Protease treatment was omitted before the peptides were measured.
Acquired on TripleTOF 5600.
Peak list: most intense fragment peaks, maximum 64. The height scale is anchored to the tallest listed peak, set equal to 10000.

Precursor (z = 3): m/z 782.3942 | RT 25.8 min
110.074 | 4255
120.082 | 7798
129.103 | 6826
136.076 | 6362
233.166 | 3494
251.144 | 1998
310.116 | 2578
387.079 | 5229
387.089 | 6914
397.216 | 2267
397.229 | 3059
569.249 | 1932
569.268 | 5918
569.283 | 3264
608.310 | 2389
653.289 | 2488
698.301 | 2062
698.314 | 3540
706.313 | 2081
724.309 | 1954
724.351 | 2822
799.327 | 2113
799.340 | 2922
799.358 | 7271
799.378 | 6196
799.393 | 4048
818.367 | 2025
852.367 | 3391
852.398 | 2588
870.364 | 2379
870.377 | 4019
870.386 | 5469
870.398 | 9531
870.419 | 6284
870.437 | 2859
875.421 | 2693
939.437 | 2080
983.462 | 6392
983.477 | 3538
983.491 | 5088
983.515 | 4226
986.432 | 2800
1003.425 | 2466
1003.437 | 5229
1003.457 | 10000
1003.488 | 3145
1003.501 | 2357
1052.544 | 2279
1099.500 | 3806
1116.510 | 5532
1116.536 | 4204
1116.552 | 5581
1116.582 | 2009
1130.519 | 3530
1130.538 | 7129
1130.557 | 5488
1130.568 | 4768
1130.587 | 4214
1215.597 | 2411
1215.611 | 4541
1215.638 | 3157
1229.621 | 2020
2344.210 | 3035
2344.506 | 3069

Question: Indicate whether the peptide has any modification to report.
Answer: Yes. Reportable: oxidation on M4.

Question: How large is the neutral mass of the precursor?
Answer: Subtract 1.00728 from the m/z and multiply the result by 3: 2344.161 Da.

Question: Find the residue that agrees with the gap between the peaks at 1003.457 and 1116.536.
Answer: The gap is 113.079, which matches leucine or isoleucine (L/I), residue mass 113.084.

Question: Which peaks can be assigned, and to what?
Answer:
397.216	y3
569.268	y5
698.314	y6
799.358	y7
870.398	y8
983.477	y9
1130.557	y10
1229.621	y11
818.367	b7
1003.457	b9
1116.536	b10
1215.597	b11
608.310	b11^2
852.398	y8-18
986.432	b9-17
1052.544	b10-64
1099.500	b10-17
310.116	internal GDH
110.074	H immonium
120.082	F immonium

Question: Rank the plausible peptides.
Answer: LKEM[+15.9949]DNAGQLVFLATEGDHLQ 0.99

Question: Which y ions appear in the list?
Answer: y3, y5, y6, y7, y8, y9, y10 and y11.

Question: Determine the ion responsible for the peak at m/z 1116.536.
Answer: For m/z 1116.536, the assignment is b10: the first 10 residues (LKEMDNAGQL), charge 1+.

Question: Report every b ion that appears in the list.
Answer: b7, b9, b10 and b11.

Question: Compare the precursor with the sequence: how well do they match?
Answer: The expected m/z is 782.3862, making the error +10.2 ppm.